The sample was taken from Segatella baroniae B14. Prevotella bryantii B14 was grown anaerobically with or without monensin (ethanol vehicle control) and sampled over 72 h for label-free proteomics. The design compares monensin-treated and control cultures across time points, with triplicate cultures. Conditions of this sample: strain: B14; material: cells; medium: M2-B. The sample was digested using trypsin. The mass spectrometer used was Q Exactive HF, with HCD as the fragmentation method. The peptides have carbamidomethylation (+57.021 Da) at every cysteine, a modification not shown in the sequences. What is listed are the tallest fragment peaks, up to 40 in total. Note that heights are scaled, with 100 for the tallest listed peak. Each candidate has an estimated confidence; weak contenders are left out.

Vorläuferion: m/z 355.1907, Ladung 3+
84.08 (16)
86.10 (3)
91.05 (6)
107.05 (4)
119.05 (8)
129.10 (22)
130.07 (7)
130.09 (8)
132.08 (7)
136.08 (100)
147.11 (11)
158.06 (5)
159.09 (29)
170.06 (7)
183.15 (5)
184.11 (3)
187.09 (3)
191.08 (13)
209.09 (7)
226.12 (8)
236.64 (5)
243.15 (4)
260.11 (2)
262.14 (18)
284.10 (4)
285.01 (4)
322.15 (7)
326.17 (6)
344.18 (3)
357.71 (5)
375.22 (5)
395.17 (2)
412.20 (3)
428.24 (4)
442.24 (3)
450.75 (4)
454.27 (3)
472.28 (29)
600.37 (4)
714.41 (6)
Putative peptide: YWNKPIDK
Reliability: 99%
Runners-up: -
Elemental formula: C51H74N12O13 | Calculated monoisotopic mass: 1062.5498 Da | Mass error: +0.4 ppm | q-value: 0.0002 | Taxon: Segatella baroniae | Measured neutral mass: 1062.550 Da | Order taken from the database: none
Marked peaks: imm. K-NH3 84.08 | imm. L/I 86.10 | y1-H2O 129.10 | y1-NH3 130.09 | imm. Y 136.08 | y1 147.11 | imm. W 159.09 | y4++ 236.64 | internal NK 243.15 | y2 262.14 | a2 322.15 | internal PID 326.17 | y6++ 357.71 | y3 375.22 | y7-NH3++ 442.24 | y7++ 450.75 | y4-H2O 454.27 | y4 472.28 | y5 600.37 | y6 714.41